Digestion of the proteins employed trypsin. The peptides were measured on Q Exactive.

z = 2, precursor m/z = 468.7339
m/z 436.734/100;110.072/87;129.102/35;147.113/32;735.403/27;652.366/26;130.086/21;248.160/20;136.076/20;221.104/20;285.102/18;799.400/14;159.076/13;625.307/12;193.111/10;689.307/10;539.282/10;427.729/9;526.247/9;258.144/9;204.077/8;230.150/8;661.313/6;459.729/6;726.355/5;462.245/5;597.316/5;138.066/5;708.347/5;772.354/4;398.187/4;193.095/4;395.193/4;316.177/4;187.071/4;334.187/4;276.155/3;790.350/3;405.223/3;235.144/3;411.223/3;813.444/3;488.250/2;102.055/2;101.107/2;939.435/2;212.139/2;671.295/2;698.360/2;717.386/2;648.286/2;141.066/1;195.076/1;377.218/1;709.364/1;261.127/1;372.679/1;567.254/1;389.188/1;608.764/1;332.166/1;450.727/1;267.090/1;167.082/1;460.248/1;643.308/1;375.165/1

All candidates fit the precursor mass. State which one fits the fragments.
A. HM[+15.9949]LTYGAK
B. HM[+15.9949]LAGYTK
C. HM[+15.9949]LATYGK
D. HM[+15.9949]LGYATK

B, sequence HM[+15.9949]LAGYTK. Matched b and y ions stand at 7 for A, 11 for B, 7 for C and 9 for D.

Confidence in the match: very high, 99%
Fragment matches:
436.734: parent-CH4SO 2+
110.072: imm. H
129.102: y1-H2O
147.113: y1
735.403: y7-CH4SO
652.366: y6
130.086: y1-NH3
248.160: y2
136.076: imm. Y
221.104: b2-CH4SO
285.102: b2
799.400: y7
625.307: b6-CH4SO
689.307: b6
539.282: y5
526.247: b5
230.150: y2-H2O
661.313: a6
459.729: parent-H2O 2+
726.355: b7-CH4SO
462.245: b5-CH4SO
398.187: b3
334.187: b3-CH4SO
790.350: b7
405.223: b4-CH4SO
411.223: y3
101.107: imm. K
671.295: b6-H2O
261.127: internal M[+15.9949]L
389.188: internal M[+15.9949]LAG
332.166: internal M[+15.9949]LA
267.090: b2-H2O